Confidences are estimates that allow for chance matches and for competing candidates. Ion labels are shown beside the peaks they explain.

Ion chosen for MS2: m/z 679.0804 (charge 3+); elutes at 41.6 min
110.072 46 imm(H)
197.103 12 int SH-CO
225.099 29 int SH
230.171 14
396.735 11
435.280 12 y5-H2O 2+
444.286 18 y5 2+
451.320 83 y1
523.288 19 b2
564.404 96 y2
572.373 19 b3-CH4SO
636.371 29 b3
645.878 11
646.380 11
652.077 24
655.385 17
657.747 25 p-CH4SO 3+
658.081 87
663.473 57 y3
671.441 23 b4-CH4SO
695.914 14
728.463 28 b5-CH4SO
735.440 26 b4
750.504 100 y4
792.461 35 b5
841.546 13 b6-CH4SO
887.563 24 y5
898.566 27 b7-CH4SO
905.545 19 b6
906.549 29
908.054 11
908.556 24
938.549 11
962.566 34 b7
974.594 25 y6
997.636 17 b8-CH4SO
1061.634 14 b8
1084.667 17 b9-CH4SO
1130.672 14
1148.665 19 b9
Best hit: (+304.21)-M(+15.99)ALVGLGVSHSVLK(+304.21) (prob. 99%)
Precursor error: +1.8 ppm
Bonds covered: 12 of 13
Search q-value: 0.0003
Order not shown by the fragments: M1-A2

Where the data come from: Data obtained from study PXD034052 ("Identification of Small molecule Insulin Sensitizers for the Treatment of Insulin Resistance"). The sample derives from Mus musculus. Experimental condition: multiplex: pooled TMTpro-16plex channels of mixed experimental conditions. Proteins were subjected to digestion with trypsin. Peptides were fragmented with HCD and the spectra were recorded on Orbitrap Eclipse.